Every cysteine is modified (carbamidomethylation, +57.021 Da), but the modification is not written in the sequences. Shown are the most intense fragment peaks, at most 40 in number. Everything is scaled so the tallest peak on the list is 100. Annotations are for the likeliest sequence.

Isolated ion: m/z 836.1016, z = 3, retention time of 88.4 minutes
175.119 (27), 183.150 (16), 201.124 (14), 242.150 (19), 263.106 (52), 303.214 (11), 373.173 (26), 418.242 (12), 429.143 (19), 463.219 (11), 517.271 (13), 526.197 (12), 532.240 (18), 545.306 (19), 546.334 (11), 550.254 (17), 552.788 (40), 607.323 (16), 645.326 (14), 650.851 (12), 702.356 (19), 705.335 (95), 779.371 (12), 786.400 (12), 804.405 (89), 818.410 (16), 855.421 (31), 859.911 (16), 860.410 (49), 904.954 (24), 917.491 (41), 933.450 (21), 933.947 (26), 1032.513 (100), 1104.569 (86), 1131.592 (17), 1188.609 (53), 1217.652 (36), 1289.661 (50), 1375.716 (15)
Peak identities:
y1	175.12
internal-VT	201.12
b2	242.15
internal-TGVD	373.17
b9(2+)	517.27
y4	545.31
b10(2+)	552.79
b5	607.32
y11(2+)	645.33
b12-H2O(2+)	650.85
y5	705.34
y6	804.41
y7	917.49
y8	1032.51
b10	1104.57
y9	1131.59
y10	1188.61
b11	1217.65
y11	1289.66
b13	1375.72
Leading candidate: IQVEHPVTEAITGVDLVCEQIR - 99%
Modifications: only the fixed ones
Molecular formula: C108H180N30O36S
Calculated mass: 2505.2897 Da
Precursor error: -2.7 ppm
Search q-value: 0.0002
Order taken from the database: I1-Q2, V3-H5, P6-E9, E19-I21

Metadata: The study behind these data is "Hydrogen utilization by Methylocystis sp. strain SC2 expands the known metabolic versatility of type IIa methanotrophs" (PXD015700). The sample was obtained from Methylocystis hydrogenophila. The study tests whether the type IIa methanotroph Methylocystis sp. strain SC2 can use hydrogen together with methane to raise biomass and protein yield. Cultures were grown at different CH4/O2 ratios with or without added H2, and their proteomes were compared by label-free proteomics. Conditions of this sample: strain: SC2; material: cells. The peptides result from digestion with trypsin. Instrument | Q Exactive.